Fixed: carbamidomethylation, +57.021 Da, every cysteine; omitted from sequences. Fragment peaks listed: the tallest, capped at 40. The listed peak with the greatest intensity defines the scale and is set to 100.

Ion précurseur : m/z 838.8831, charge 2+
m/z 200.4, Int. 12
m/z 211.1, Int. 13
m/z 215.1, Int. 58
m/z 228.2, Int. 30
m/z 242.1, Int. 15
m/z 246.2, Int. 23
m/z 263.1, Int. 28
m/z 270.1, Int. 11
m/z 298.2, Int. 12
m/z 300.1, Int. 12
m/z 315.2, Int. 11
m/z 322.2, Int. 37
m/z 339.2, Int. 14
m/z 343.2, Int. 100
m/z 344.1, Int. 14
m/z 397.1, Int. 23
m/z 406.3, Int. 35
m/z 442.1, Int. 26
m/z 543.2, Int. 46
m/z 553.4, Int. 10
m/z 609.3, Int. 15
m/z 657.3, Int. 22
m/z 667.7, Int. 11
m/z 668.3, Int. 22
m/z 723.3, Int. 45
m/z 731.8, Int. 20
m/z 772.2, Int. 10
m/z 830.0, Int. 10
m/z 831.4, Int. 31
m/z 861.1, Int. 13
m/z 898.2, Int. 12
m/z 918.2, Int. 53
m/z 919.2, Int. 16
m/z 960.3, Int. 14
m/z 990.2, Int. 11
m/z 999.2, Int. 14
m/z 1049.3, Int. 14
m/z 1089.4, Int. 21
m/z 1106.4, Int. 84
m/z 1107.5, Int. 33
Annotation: 246.2 is y2; 406.3 is y3; 543.2 is y4; 831.4 is y6; 918.2 is y7; 1049.3 is y8; 1106.4 is y9; 667.7 is y11 2+; 731.8 is y12 2+; 215.1 is b2; 343.2 is b3; 442.1 is b4; 228.2 is y2-H2O; 1089.4 is y9-NH3; 553.4 is b5-H2O; 315.2 is a3; 830.0 is precursor-H2O 2+; 919.2 is y7 13C; 1107.5 is y9 13C
Shortlist:
  TLQVEGMSCQHCVK	99%
PTMs: only the fixed ones; Chemical formula: C67H113N21O23S3; Calculated monoisotopic mass: 1675.7480 Da; Precursor error: +2.2 ppm; Cleavages seen: 10 of 13; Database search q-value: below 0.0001; Protein match: Copper chaperone CopZ (copZ, O32221); Protein's organism: Bacillus subtilis; Stretches of unproven order: T1-L2, C9-Q10, V13-K14

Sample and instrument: The sample was obtained from Bacillus subtilis subsp. subtilis NCIB 3610 = ATCC 6051 = DSM 10. Recorded for this sample: strain: NCIB 3610; material: pellicle biofilm cells; time: 28 h. The proteins underwent trypsin digestion. The fragmentation method was HCD. The fragment scans are low resolution (about ±0.5 m/z).